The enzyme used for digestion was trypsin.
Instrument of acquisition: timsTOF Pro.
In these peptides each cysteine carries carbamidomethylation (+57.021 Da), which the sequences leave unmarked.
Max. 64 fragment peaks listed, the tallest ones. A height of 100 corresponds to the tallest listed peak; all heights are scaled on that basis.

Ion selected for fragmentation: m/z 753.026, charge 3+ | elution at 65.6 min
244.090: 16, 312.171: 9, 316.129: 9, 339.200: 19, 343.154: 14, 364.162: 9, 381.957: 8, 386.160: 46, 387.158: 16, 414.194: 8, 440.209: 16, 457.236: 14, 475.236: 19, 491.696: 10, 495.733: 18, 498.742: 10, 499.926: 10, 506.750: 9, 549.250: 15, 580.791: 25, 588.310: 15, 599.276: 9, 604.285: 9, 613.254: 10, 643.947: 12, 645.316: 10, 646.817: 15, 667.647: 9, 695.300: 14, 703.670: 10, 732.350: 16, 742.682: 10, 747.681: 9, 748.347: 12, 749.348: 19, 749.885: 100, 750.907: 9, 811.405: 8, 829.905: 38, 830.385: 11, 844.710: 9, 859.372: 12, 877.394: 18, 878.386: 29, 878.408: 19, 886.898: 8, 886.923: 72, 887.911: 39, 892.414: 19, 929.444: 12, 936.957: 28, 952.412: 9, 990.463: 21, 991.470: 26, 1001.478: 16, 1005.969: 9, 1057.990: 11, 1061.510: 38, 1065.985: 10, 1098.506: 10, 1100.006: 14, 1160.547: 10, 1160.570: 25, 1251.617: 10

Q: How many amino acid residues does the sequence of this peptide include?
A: It contains 19 residues.

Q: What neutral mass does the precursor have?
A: Mass (neutral) 2256.056 Da, computed as (m/z − 1.00728) × 3.

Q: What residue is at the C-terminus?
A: Arginine (R)

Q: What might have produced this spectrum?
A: AANEVNCPLQVALECLYHR
Confidence in the match: 99%

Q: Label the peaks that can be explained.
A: y2 at 312.171; y3 at 475.236; y4 at 588.310; y5 at 748.347; y6 at 877.394; y7 at 990.463; y7^2+ at 495.733; y8 at 1061.510; y9 at 1160.570; y9^2+ at 580.791; y12^2+ at 749.885; y13^2+ at 829.905; y14^2+ at 886.923; y17^2+ at 1057.990; b4 at 386.160; b6 at 599.276; y6-18 at 859.372; y14-17^2+ at 878.408; b9-17 at 952.412; internal NE at 244.090; internal PLQ at 339.200; internal ANEV at 414.194; y7 M+1 at 991.470